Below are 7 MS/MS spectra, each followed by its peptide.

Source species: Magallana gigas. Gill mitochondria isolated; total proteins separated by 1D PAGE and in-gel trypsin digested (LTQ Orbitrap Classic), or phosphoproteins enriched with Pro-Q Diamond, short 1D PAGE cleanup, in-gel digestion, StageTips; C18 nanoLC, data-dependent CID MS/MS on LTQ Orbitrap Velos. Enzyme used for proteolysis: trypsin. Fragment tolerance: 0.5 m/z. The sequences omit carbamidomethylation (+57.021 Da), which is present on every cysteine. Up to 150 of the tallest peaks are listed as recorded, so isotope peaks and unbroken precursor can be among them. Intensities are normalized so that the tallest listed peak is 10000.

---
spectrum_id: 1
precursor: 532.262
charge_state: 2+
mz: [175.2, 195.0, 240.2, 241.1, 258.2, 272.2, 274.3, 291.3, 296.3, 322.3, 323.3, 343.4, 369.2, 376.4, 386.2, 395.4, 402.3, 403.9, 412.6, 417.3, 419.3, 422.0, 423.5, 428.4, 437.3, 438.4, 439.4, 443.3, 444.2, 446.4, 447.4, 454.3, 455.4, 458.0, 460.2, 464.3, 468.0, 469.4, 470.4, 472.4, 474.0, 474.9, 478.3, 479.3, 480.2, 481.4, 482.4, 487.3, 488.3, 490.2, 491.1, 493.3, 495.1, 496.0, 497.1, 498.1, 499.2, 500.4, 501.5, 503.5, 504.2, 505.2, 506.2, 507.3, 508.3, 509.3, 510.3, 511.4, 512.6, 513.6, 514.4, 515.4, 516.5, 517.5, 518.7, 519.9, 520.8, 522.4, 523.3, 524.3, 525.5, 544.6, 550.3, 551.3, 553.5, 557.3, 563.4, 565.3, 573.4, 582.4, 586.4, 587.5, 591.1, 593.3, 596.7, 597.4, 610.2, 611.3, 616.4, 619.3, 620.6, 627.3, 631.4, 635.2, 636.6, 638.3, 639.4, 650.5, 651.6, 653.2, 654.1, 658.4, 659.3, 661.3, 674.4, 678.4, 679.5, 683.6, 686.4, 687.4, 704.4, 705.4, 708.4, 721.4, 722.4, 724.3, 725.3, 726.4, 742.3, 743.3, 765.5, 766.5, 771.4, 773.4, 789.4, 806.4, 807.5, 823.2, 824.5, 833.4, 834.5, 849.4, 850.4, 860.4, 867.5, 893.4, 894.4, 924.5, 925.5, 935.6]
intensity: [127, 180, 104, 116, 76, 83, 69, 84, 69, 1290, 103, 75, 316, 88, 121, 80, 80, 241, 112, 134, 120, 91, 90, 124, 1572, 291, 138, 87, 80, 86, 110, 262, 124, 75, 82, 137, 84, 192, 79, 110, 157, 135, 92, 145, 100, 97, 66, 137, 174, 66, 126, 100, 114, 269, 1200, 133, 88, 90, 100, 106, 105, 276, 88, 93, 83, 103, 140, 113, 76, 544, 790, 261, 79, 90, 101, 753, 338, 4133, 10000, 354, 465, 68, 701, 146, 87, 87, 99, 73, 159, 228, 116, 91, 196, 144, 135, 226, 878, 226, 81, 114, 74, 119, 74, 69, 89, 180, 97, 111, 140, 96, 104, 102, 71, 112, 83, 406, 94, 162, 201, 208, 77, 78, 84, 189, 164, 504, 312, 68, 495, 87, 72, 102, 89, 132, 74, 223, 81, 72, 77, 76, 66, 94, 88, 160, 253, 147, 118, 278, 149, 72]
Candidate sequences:
* QEQQIDFR: high, 99%
Observed mass: 1062.509 Da
Stretches of unproven order: Q1-E2, F7-R8
Assigned peaks:
* 322.3 = y(2)
* 437.3 = y(3)
* 550.3 = y(4)
* 678.4 = y(5)
* 806.4 = y(6)
* 403.9 = y(6)++
* 514.4 = b(4)
* 742.3 = b(6)
* 369.2 = b(3)-NH3
* 497.1 = b(4)-NH3
* 610.2 = b(5)-NH3
* 724.3 = b(6)-H2O
* 523.3 = precursor-H2O++
* 438.4 = y(3) isotope
* 498.1 = b(4)-NH3 isotope
* 515.4 = b(4) isotope
* 551.3 = y(4) isotope
* 611.3 = b(5)-NH3 isotope
* 679.5 = y(5) isotope
* 743.3 = b(6) isotope
* 807.5 = y(6) isotope

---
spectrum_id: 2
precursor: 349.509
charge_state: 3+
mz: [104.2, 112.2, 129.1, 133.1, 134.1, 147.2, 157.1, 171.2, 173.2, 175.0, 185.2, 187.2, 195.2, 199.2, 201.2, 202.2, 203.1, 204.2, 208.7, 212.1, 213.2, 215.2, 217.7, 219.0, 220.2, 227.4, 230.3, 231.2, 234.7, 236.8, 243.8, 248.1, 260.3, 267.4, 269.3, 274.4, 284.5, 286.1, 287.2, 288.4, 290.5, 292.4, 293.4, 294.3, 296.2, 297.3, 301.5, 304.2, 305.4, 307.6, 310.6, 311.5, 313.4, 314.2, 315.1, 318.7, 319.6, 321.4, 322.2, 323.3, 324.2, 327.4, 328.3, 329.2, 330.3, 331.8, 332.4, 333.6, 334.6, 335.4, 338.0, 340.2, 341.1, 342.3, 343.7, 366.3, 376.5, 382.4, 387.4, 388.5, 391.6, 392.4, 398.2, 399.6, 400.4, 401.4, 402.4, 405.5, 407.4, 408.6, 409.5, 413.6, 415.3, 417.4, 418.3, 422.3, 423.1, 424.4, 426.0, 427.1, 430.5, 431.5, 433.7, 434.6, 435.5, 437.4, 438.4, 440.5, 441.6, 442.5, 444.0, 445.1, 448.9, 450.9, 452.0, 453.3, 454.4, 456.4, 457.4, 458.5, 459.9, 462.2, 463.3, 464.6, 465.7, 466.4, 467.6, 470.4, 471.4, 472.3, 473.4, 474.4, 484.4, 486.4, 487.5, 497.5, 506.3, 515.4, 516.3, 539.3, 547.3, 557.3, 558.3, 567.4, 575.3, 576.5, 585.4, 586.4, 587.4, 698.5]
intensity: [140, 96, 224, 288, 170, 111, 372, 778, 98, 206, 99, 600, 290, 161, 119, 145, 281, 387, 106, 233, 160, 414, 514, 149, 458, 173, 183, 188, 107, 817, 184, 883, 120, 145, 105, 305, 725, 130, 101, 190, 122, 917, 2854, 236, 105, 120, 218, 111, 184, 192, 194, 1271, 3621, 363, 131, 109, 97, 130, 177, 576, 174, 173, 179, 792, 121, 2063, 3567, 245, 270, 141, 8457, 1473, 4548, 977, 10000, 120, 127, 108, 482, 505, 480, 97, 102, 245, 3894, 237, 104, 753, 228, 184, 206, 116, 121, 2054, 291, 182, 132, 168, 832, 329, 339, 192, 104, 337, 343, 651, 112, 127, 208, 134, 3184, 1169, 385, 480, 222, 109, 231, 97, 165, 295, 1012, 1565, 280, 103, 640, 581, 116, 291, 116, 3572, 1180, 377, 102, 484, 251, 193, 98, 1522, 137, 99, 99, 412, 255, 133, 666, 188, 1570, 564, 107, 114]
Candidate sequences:
* CSTILMHGK: high, 99%
Observed mass: 1045.505 Da
Stretches of unproven order: T3-I4, G8-K9
Assigned peaks:
* 204.2 = y(2)
* 341.1 = y(3)
* 472.3 = y(4)
* 236.8 = y(4)++
* 585.4 = y(5)
* 293.4 = y(5)++
* 400.4 = y(7)++
* 444.0 = y(8)++
* 248.1 = b(2)
* 462.2 = b(4)
* 575.3 = b(5)
* 323.3 = y(3)-H2O
* 133.1 = a(1)
* 343.7 = precursor-H2O+++
* 463.3 = b(4) isotope
* 473.4 = y(4) isotope
* 576.5 = b(5) isotope
* 586.4 = y(5) isotope

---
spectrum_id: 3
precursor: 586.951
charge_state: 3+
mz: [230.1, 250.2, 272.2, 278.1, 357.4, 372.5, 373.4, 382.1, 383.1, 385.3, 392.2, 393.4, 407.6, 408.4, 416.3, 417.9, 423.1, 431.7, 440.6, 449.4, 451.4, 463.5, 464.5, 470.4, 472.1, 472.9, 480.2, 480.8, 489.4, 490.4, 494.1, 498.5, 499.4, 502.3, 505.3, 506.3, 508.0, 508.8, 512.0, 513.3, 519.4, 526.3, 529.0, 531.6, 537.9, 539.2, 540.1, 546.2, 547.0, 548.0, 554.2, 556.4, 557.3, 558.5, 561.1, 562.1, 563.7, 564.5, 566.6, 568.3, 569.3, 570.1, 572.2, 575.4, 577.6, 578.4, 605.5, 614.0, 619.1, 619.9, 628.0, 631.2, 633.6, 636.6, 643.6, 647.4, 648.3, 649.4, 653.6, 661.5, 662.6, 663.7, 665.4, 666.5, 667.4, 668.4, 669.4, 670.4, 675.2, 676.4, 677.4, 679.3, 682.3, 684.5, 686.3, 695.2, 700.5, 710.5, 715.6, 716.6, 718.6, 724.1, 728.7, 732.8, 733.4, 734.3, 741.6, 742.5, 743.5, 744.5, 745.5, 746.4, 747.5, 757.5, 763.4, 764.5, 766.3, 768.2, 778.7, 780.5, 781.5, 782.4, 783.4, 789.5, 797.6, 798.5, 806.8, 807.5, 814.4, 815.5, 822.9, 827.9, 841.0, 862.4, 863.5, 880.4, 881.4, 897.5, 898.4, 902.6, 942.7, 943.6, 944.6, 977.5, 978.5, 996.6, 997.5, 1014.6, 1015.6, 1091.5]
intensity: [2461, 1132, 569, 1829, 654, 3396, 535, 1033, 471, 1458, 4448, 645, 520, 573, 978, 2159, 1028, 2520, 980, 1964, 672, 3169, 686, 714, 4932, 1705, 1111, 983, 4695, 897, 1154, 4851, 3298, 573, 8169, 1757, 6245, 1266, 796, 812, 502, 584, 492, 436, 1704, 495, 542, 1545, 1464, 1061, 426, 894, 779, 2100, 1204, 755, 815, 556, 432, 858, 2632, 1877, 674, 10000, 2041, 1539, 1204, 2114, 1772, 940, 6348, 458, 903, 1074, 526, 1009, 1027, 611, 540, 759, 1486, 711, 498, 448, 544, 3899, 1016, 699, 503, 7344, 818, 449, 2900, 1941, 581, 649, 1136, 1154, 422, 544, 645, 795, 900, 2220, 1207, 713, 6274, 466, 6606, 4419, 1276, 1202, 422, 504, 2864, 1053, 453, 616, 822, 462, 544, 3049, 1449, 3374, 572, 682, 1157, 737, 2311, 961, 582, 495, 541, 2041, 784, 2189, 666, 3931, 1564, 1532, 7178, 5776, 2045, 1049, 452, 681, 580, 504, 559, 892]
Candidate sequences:
* NYKLEDVDNYLNMK: high, 99%
Observed mass: 1757.831 Da
Stretches of unproven order: N1-L4, N12-K14
Assigned peaks:
* 392.2 = y(3)
* 505.3 = y(4)
* 668.4 = y(5)
* 782.4 = y(6)
* 897.5 = y(7)
* 449.4 = y(7)++
* 556.4 = y(9)++
* 519.4 = b(4)
* 648.3 = b(5)
* 763.4 = b(6)
* 862.4 = b(7)
* 431.7 = b(7)++
* 977.5 = b(8)
* 489.4 = b(8)++
* 628.0 = b(10)++
* 684.5 = b(11)++
* 502.3 = b(4)-NH3
* 250.2 = a(2)
* 278.1 = b(2) or y(2)
* 741.6 = y(12)++ or b(12)++
* 506.3 = y(4) isotope
* 669.4 = y(5) isotope
* 764.5 = b(6) isotope
* 783.4 = y(6) isotope
* 863.5 = b(7) isotope
* 898.4 = y(7) isotope

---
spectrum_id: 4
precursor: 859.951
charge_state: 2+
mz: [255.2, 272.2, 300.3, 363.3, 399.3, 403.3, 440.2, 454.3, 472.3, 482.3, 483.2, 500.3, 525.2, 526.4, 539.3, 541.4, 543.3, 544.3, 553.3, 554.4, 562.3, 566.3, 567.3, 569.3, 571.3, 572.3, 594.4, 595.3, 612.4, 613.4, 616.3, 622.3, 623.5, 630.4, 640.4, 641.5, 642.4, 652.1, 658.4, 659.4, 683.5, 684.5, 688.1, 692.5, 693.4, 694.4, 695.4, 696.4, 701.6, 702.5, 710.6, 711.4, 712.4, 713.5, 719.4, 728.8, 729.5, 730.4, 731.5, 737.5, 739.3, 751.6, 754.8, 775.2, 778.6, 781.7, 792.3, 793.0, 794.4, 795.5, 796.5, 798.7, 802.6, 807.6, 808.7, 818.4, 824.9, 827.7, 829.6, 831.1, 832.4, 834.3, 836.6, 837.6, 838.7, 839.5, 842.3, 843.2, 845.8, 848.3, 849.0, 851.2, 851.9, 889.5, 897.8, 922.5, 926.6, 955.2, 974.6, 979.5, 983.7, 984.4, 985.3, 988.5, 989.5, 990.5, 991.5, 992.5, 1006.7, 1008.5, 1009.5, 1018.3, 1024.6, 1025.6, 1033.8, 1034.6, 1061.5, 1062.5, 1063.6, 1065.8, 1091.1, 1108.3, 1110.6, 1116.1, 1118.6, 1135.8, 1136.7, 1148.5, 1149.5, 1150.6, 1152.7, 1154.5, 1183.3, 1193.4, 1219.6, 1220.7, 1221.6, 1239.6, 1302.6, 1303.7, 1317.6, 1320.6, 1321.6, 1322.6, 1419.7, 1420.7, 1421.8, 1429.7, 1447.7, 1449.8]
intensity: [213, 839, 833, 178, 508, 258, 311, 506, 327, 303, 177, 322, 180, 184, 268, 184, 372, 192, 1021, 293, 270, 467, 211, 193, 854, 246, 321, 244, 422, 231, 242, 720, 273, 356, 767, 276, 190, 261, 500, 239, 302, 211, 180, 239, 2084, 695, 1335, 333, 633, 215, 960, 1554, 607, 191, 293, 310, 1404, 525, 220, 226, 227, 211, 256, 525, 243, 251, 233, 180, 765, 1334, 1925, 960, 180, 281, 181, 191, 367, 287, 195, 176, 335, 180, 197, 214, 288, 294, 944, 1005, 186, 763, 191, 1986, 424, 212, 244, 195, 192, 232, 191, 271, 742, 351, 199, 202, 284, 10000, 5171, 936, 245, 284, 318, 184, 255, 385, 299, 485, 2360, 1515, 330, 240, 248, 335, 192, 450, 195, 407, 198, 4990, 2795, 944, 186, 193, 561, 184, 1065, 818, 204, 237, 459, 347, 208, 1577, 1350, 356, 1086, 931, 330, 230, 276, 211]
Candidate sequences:
* WIVTASAPVVEYMPR: high, 99%
Observed mass: 1717.887 Da
Stretches of unproven order: W1-I2, P8-V9, P14-R15
Assigned peaks:
* 403.3 = y(3)
* 566.3 = y(4)
* 695.4 = y(5)
* 794.4 = y(6)
* 990.5 = y(8)
* 1061.5 = y(9)
* 1148.5 = y(10)
* 1219.6 = y(11)
* 1320.6 = y(12)
* 1419.7 = y(13)
* 710.6 = y(13)++
* 300.3 = b(2)
* 399.3 = b(3)
* 500.3 = b(4)
* 571.3 = b(5)
* 658.4 = b(6)
* 729.5 = b(7)
* 1024.6 = b(10)
* 1447.7 = b(13)
* 255.2 = y(2)-NH3
* 1302.6 = y(12)-H2O
* 482.3 = b(4)-H2O
* 553.3 = b(5)-H2O
* 640.4 = b(6)-H2O
* 711.4 = b(7)-H2O
* 1429.7 = b(13)-H2O
* 472.3 = a(4)
* 543.3 = a(5)
* 630.4 = a(6)
* 272.2 = y(2) or a(2)
* 851.2 = precursor-H2O++
* 554.4 = b(5)-H2O isotope
* 567.3 = y(4) isotope
* 572.3 = b(5) isotope
* 641.5 = b(6)-H2O isotope
* 659.4 = b(6) isotope
* 696.4 = y(5) isotope
* 712.4 = b(7)-H2O isotope
* 730.4 = b(7) isotope
* 991.5 = y(8) isotope
* 1062.5 = y(9) isotope
* 1149.5 = y(10) isotope
* 1220.7 = y(11) isotope
* 1321.6 = y(12) isotope
* 1420.7 = y(13) isotope

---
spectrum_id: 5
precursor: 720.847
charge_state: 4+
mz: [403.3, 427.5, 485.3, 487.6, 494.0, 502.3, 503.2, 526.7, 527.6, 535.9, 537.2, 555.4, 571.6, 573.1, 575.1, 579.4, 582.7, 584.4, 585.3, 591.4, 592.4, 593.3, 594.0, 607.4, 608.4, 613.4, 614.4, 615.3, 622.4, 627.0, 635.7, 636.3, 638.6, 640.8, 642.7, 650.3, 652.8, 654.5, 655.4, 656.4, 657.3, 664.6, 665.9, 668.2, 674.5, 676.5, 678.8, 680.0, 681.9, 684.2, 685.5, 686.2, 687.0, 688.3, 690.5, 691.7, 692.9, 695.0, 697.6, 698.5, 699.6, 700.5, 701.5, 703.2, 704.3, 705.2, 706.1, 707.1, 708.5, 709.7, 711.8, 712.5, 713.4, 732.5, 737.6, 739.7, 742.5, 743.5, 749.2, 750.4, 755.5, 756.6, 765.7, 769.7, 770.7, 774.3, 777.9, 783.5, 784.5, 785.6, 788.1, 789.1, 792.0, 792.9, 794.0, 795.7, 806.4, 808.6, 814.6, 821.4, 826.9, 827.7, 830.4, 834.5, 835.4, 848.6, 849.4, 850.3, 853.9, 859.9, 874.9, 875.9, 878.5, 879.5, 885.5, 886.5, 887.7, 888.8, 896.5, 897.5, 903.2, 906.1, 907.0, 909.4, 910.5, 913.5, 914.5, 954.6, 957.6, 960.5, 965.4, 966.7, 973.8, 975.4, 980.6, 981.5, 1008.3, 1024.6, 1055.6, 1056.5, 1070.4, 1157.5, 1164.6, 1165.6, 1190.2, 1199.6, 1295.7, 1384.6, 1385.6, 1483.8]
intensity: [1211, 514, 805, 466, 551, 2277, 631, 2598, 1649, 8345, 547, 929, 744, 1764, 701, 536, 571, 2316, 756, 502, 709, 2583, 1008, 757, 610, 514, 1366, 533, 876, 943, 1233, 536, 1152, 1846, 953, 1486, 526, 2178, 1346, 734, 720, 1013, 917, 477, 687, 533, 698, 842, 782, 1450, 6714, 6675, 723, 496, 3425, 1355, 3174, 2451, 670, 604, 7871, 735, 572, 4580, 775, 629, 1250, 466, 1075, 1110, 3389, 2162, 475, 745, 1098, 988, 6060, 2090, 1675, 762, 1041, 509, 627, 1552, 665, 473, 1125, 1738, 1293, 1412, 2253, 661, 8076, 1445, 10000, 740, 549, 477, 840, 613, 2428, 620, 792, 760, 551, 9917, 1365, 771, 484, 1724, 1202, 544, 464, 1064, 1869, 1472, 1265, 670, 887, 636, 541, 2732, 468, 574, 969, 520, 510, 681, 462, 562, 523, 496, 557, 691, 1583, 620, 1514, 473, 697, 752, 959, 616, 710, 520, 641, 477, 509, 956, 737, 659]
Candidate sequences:
* GEAPLWNEEDGWVVLDPPSDTAVVER: fairly high, 90%
Observed mass: 2879.359 Da
Stretches of unproven order: G1-W6, N7-W12, P17-D20, T21-A22, V24-R26
Assigned peaks:
* 403.3 = y(3)
* 502.3 = y(4)
* 674.5 = y(6)
* 1070.4 = y(10)
* 535.9 = y(10)++
* 593.3 = y(11)++
* 699.6 = y(13)++
* 749.2 = y(14)++
* 654.5 = b(6)
* 1384.6 = b(12)
* 692.9 = b(12)++
* 1483.8 = b(13)
* 742.5 = b(13)++
* 792.0 = b(14)++
* 848.6 = b(15)++
* 906.1 = b(16)++
* 485.3 = y(4)-NH3
* 555.4 = y(5)-H2O
* 690.5 = y(13)-H2O++
* 636.3 = b(6)-H2O
* 879.5 = b(8)-H2O
* 503.2 = y(4) isotope
* 1385.6 = b(12) isotope

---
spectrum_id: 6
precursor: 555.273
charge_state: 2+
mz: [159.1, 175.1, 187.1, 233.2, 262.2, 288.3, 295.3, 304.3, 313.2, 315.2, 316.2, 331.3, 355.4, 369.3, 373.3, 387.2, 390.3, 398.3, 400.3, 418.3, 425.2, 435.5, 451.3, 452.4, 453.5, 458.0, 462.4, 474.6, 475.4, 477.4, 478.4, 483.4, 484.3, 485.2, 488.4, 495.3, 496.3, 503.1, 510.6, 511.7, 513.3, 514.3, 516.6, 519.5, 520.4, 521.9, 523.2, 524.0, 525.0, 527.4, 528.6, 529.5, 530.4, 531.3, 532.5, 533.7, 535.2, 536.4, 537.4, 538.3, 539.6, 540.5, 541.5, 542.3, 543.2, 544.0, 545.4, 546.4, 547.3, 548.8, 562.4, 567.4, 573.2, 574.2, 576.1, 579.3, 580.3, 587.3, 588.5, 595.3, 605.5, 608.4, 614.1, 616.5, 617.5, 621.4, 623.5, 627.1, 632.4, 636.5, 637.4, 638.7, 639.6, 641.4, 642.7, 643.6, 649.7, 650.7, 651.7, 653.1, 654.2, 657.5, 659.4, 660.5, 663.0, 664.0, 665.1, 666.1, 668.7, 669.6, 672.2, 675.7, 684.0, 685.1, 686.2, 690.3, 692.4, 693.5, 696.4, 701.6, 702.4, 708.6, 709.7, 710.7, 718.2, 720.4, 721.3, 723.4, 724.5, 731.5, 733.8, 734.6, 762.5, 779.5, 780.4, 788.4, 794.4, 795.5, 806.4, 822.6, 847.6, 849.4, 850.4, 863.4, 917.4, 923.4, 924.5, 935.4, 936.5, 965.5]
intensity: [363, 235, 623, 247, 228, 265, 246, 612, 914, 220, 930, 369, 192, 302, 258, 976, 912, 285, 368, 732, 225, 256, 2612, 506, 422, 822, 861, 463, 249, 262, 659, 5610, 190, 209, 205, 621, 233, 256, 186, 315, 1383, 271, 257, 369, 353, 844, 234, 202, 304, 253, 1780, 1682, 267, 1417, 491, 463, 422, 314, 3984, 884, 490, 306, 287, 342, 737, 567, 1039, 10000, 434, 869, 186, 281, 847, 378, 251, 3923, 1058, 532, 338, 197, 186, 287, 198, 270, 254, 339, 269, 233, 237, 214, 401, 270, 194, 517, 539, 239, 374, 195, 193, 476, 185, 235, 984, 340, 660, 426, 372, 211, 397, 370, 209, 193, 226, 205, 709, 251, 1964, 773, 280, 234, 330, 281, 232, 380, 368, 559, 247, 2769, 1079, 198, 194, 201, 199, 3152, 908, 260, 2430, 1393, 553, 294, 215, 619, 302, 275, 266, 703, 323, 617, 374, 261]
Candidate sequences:
* GSWSLQFER: high, 99%
Observed mass: 1108.531 Da
Stretches of unproven order: G1-S2
Assigned peaks:
* 175.1 = y(1)
* 304.3 = y(2)
* 451.3 = y(3)
* 579.3 = y(4)
* 692.4 = y(5)
* 779.5 = y(6)
* 965.5 = y(7)
* 483.4 = y(7)++
* 418.3 = b(4)
* 531.3 = b(5)
* 659.4 = b(6)
* 806.4 = b(7)
* 935.4 = b(8)
* 313.2 = b(3)-H2O
* 513.3 = b(5)-H2O
* 788.4 = b(7)-H2O
* 390.3 = y(6)++ or a(4)
* 546.4 = precursor-H2O++
* 159.1 = immonium W
* 452.4 = y(3) isotope
* 514.3 = b(5)-H2O isotope
* 532.5 = b(5) isotope
* 580.3 = y(4) isotope
* 660.5 = b(6) isotope
* 693.5 = y(5) isotope
* 780.4 = y(6) isotope
* 936.5 = b(8) isotope

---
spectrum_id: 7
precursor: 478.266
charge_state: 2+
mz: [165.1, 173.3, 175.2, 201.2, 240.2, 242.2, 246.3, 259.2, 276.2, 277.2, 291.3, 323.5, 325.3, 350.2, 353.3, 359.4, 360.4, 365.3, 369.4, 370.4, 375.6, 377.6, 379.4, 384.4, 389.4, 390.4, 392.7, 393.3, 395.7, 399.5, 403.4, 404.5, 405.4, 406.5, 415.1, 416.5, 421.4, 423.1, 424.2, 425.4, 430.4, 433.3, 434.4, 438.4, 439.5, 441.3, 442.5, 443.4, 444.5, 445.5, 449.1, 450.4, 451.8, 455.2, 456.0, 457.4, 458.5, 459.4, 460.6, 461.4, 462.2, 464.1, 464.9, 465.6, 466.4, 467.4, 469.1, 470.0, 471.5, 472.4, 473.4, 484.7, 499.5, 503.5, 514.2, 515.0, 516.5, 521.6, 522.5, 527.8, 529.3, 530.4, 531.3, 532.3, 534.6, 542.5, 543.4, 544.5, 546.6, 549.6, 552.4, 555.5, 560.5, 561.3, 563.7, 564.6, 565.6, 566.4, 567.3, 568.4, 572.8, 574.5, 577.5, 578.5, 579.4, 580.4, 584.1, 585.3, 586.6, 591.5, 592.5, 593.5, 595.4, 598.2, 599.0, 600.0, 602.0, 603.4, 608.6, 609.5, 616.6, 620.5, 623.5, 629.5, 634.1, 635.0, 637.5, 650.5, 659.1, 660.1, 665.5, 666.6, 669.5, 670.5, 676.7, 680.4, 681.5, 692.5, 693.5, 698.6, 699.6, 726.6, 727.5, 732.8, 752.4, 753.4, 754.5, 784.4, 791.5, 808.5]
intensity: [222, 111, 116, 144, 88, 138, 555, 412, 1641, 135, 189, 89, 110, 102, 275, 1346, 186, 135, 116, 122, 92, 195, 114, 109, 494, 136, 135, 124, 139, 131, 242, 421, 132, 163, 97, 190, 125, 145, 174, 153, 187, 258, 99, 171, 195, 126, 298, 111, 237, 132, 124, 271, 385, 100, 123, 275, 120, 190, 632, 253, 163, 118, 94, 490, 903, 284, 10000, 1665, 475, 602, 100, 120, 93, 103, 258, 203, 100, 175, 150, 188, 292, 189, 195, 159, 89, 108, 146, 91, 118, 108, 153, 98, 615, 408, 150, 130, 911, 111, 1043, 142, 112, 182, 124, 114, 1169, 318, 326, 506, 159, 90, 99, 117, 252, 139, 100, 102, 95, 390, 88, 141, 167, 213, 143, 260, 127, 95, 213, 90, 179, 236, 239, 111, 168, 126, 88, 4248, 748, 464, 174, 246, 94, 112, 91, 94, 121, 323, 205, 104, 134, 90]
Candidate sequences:
* FQLYISGK: fairly high, 90%
Observed mass: 954.517 Da
Stretches of unproven order: F1-Q2, Y4-I5, S6-K8
Assigned peaks:
* 567.3 = y(5)
* 680.4 = y(6)
* 276.2 = b(2)
* 389.4 = b(3)
* 665.5 = b(5)
* 259.2 = b(2)-NH3
* 637.5 = a(5)
* 469.1 = precursor-H2O++
* 390.4 = b(3) isotope
* 568.4 = y(5) isotope
* 666.6 = b(5) isotope
* 681.5 = y(6) isotope